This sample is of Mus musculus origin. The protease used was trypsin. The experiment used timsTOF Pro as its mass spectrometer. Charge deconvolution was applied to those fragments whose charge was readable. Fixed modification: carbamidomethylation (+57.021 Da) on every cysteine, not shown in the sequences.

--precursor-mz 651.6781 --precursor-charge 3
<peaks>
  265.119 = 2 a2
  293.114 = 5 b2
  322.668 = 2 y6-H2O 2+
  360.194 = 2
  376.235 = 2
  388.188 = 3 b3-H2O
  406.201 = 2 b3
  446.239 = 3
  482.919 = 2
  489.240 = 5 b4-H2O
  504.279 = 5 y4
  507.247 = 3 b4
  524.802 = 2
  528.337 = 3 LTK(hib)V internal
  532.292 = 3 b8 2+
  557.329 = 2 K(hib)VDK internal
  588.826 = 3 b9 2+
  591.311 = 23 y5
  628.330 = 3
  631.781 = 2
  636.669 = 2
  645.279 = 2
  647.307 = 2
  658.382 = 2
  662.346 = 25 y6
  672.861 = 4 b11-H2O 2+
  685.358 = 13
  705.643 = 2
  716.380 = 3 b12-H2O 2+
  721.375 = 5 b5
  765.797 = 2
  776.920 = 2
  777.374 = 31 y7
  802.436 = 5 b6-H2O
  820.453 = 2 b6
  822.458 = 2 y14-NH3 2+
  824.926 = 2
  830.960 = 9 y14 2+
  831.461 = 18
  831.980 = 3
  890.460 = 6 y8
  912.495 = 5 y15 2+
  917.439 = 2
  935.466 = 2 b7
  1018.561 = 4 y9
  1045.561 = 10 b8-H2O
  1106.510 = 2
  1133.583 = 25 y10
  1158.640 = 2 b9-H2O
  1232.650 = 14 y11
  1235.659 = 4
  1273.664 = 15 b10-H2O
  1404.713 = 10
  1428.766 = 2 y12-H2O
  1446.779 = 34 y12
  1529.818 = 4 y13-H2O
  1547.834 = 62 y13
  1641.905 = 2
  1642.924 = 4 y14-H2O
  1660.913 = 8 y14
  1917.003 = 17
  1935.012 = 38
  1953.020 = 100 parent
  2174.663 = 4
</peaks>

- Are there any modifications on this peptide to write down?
  Yes, it bears hydroxyisobutyrylation on K5.

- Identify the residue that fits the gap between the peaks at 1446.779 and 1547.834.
  Here the gap is 101.055, a match for threonine (T) with its residue mass of 101.048.

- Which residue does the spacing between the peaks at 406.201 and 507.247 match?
  A residue mass of 101.048, that of threonine (T), matches the observed gap of 101.046.

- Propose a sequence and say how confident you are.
  - EYLTK(hib)VDKLDASESLR	90%

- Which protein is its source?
  Clathrin heavy chain 1 (Cltc, Q68FD5), residues 1605 to 1620 (shared; other genes: 1).

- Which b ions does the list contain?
  b2, b3, b4, b5, b6, b7, b8 and b9.

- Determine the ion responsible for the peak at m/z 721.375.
  m/z 721.375 is identified as b5, representing the first 5 residues (EYLTK), charge 1+.